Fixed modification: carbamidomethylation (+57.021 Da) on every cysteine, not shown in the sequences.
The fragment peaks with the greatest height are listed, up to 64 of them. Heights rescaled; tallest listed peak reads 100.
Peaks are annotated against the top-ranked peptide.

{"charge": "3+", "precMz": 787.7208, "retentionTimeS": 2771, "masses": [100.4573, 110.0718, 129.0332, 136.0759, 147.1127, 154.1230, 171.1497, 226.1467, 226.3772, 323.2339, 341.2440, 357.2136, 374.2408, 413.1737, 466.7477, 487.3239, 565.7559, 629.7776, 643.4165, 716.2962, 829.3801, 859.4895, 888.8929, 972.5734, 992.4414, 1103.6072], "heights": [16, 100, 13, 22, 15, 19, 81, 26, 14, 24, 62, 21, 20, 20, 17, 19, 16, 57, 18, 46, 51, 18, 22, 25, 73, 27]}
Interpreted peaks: 147.1127 = y1, 374.2408 = y3, 487.3239 = y4, 643.4165 = y6, 859.4895 = y8, 972.5734 = y9, 1103.6072 = y10, 716.2962 = b6, 829.3801 = b7, 992.4414 = b8, 629.7776 = b10 2+, 357.2136 = y3-NH3, 413.1737 = b3-NH3, 110.0718 = imm. H, 136.0759 = imm. Y
Peptide: (+43.01)-TREGNDLYHEMIESGVINLK (prob. 85%)
Elemental formula: C100H161N29O35S
Monoisotopic mass: 2360.1431 Da
Share of listed intensity explained: 63%
Bond coverage: 10 of 19
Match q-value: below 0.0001
Species: Mus musculus
Observed mass: 2360.141 Da
Residues whose order the peaks leave open: T1-D6, H9-E10, E13-S14, G15-V16, N18-L19

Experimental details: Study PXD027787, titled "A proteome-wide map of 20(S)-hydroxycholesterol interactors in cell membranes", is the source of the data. In terms of species, the sample is from Mus musculus. Sample conditions: strain: NIH3T3; material: cell lysate; extract: biotinylated 20(S)-hydroxycholesterol probe pulldown. The protein sample was treated with trypsin for digestion. Fragmentation: HCD.